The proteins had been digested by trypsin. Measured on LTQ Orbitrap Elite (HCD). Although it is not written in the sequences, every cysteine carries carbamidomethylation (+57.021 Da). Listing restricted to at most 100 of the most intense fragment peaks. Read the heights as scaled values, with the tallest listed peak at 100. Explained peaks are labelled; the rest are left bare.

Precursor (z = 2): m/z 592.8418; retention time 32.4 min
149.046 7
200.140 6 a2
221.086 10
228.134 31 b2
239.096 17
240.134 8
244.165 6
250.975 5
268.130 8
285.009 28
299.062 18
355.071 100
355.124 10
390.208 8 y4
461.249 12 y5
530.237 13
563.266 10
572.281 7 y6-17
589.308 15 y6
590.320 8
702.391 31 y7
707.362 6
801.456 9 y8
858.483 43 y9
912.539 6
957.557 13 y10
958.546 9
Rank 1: INVGVLQAGTGR (confidence 0.99)
Molecular formula: C50H89N17O16
Calculated monoisotopic mass: 1183.6673 Da
Mass error: +1.5 ppm
Share of listed intensity explained: 40%
Cleavages seen: 7 of 11
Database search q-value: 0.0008
Stretches of unproven order: I1-N2, G9-R12